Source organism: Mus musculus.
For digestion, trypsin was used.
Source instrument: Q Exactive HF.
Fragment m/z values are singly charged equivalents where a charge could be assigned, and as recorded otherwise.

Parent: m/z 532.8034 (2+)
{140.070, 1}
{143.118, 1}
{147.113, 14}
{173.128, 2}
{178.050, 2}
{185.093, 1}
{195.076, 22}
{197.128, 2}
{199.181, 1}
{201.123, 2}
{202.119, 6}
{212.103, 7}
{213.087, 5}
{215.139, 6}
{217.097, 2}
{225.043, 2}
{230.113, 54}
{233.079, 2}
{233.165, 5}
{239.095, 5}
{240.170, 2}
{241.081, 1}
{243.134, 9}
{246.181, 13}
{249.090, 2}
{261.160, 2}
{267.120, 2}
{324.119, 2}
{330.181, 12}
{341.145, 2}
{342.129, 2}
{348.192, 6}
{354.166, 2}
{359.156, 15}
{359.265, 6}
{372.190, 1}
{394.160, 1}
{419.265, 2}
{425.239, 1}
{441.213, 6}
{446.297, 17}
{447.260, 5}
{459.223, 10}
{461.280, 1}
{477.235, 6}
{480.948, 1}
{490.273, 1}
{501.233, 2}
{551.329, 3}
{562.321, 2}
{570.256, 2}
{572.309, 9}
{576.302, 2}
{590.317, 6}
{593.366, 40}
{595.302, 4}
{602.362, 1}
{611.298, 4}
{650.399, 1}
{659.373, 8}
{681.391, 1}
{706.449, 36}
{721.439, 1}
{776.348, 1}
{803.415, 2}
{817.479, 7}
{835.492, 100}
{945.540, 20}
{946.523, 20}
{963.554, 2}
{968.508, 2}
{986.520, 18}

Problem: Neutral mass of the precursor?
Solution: A neutral mass of 1063.592 Da follows from (m/z − 1.00728) × 2.

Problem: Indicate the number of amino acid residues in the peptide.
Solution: Number of residues: 9.

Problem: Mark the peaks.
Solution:
ion	m/z
y1	147.113
y2	246.181
y3	359.265
y4	446.297
y5	593.366
y6	706.449
y7	835.492
y8	963.554
b2	230.113
b3	359.156
y4-NH3 2+	215.139
y7-H2O	817.479
y8-H2O	945.540
y8-NH3	946.523
b2-H2O	212.103
b2-NH3	213.087
b3-H2O	341.145
b3-NH3	342.129
a2	202.119
SL-CO internal	173.128
SL internal	201.123
IF-CO internal	233.165
EI internal	243.134
IF internal	261.160
IFS-H2O internal	330.181
IFS internal	348.192
FSLV internal	447.260
EIFS internal	477.235

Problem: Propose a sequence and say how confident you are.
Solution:
- TQEIFSLVK: confident, 99%